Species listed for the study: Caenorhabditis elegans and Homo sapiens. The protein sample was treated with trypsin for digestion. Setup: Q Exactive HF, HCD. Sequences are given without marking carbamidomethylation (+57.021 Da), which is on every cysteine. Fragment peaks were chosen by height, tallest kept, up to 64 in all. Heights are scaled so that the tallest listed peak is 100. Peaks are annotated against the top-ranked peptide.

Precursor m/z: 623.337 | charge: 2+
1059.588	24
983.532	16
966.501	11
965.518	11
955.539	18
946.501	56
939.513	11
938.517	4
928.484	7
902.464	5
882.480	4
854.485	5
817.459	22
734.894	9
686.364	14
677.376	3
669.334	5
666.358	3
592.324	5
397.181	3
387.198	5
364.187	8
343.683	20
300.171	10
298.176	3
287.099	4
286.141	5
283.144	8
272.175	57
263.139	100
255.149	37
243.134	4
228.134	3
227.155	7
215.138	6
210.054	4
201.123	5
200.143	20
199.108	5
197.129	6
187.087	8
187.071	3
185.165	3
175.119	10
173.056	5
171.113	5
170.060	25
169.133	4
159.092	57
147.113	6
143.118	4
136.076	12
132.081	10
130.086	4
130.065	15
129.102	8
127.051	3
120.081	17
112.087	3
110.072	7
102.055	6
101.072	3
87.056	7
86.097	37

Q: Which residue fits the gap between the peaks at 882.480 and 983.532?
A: Here the gap is 101.052, a match for threonine (T) with its residue mass of 101.048.

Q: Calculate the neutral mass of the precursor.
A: It is 1244.659 Da, since (m/z − 1.00728) × 2 gives that value.

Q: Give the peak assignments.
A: 86.097 is immonium L/I | 102.055 is immonium E | 112.087 is immonium R-NH3 | 120.081 is immonium F | 159.092 is immonium W | 169.133 is int(PV-CO) | 171.113 is int(TP-CO) | 197.129 is int(PV) | 199.108 is int(TP) | 201.123 is int(VT) | 215.138 is int(LE-CO) | 243.134 is int(LE) | 263.139 is y2 | 272.175 is a2 | 298.176 is int(PVT) | 300.171 is b2 | 343.683 is b5 2+ | 364.187 is y3 | 387.198 is int(ETR) | 669.334 is b5-NH3 | 686.364 is b5 | 817.459 is y7 | 854.485 is a7 | 882.480 is b7 | 928.484 is y8-H2O | 946.501 is y8 | 955.539 is a8 | 965.518 is b8-H2O | 966.501 is b8-NH3 | 983.532 is b8 | 1059.588 is y9

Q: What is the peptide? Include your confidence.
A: WLETRPVTPF
ID confidence: very likely
Next best: WIETRPVTPF - long shot

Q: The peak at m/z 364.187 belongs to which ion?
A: mz=364.187; ion=y3; description=the last 3 residues (TPF), charge 1+

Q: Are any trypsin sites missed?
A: Missed cleavages: none.